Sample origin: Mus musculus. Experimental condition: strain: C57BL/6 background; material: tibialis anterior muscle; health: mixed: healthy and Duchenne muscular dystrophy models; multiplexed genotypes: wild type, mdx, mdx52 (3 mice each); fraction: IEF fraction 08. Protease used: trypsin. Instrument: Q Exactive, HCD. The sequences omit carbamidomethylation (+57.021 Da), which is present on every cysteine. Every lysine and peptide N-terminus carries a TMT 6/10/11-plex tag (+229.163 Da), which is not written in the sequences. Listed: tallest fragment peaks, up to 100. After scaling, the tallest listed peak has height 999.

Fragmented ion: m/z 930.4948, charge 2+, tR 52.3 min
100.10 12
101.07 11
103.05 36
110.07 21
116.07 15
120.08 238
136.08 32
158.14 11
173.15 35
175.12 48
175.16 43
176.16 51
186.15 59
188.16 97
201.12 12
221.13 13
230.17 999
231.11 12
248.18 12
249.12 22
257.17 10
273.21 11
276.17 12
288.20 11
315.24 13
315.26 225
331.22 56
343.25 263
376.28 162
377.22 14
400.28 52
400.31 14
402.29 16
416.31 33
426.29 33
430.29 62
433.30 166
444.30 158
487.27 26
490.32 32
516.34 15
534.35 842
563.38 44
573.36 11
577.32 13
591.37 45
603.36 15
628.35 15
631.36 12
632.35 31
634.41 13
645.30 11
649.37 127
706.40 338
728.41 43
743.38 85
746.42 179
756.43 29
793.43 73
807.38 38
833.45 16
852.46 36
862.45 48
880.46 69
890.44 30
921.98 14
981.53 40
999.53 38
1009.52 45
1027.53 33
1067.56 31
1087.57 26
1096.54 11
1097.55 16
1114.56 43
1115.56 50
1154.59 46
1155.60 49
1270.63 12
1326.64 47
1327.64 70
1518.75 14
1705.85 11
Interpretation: LTFDSSFSPN(+0.98)TGK [0.99]
Modified residues: deamidation on N10 | Molecular formula: C78[13C]8H132N16[15N]2O27 | Matched intensity: 80% | Bonds covered: 12 of 12 | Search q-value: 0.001 | Residues whose order the peaks leave open: none
Identified fragments: imm F 120.08; int TF-CO 221.13; tag ion 230.17; int TF-H2O 231.11; int TF 249.12; a1 315.26; b1 343.25; y1 376.28; a2 416.31; b2-H2O 426.29; y2 433.30; b2 444.30; y3-H2O 516.34; y3 534.35; a3 563.38; b3-H2O 573.36; b3 591.37; y4-H2O 631.36; y4-NH3 632.35; y4 649.37; b4 706.40; y5-H2O 728.41; y5 746.42; b5 793.43; y6 833.45; a6 852.46; b6-H2O 862.45; b6 880.46; p-NH3++ 921.98; a7 999.53; b7-H2O 1009.52; b7 1027.53; y8 1067.56; b8-H2O 1096.54; b8 1114.56; b8 13C 1115.56; y9 1154.59; y9 13C 1155.60; b10 1326.64; b10 13C 1327.64